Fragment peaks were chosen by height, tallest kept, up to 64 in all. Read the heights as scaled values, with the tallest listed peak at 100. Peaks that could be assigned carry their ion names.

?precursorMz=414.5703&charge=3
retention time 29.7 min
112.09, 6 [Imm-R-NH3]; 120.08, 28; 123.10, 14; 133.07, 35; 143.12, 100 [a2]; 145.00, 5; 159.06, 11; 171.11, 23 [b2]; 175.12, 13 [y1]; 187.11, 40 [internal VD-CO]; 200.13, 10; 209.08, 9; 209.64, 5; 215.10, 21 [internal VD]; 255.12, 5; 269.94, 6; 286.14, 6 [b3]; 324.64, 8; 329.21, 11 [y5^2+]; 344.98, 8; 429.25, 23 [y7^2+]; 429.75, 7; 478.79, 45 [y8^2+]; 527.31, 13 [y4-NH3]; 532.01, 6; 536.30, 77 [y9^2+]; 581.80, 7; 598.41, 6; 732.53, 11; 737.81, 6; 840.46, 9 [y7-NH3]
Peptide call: AVDVAEIVRNR (confidence 99%)
Formula: C52H92N18O17
Calculated monoisotopic mass: 1240.6888 Da
Matched intensity: 67%
Cleavages seen: 5 of 10
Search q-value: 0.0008
Protein: DNA/RNA-binding protein Alba (albA, Q8TZV1)
Taxon: Pyrococcus furiosus
Measured neutral mass: 1240.689 Da

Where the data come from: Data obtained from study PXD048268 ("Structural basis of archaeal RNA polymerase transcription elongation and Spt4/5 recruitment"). organism=Pyrococcus furiosus. Conditions of this sample: material: His-tag affinity eluate from cell lysate; genotype: His-tagged rpoD (RNA polymerase subunit D); treatment: pulldown bait: His-tagged RNA polymerase; time: 12 hours growth; medium: half-strength SME with yeast extract, peptone, pyruvate; setting: 95 °C, anaerobic. Enzyme: trypsin. Instrument of acquisition: Q Exactive HF.